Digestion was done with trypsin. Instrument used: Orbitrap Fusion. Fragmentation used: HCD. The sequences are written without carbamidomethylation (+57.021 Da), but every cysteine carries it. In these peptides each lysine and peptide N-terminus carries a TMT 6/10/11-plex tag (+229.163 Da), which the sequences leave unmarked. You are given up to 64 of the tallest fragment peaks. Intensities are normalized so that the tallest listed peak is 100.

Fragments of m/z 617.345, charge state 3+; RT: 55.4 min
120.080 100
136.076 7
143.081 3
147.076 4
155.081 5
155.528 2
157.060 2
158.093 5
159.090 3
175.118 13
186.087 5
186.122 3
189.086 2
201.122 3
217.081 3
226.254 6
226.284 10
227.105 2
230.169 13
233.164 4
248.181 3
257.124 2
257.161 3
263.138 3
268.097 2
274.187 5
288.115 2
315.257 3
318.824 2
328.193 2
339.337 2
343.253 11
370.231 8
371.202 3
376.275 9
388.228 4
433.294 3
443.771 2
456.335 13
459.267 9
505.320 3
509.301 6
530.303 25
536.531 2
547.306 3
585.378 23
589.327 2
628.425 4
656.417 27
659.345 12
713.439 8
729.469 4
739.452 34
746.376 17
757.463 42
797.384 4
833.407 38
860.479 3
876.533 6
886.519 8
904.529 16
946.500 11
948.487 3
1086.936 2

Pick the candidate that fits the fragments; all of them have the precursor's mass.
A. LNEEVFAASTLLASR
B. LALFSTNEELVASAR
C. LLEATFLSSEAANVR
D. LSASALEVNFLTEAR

LLEATFLSSEAANVR, listed as C. The counts of b and y ions that match are 2 for A, 2 for B, 15 for C and 3 for D.

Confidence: 99%
Assigned peaks: y1 at 175.12, y2 at 274.19, y3 at 388.23, y4 at 459.27, y5 at 530.30, y6 at 659.35, y7 at 746.38, y8 at 833.41, y9 at 946.50, b1 at 343.25, b2 at 456.34, b3 at 585.38, b4 at 656.42, b5 at 757.46, b6 at 904.53, y1-NH3 at 158.09, y2-NH3 at 257.16, y3-NH3 at 371.20, b5-H2O at 739.45, b6-H2O at 886.52, a1 at 315.26, a4 at 628.43, a5 at 729.47, a6 at 876.53, internal AA at 143.08, internal AN at 186.09, internal SE-CO at 189.09, internal LS at 201.12, internal SE at 217.08, internal AAN at 257.12, F immonium at 120.08, tag ion at 230.17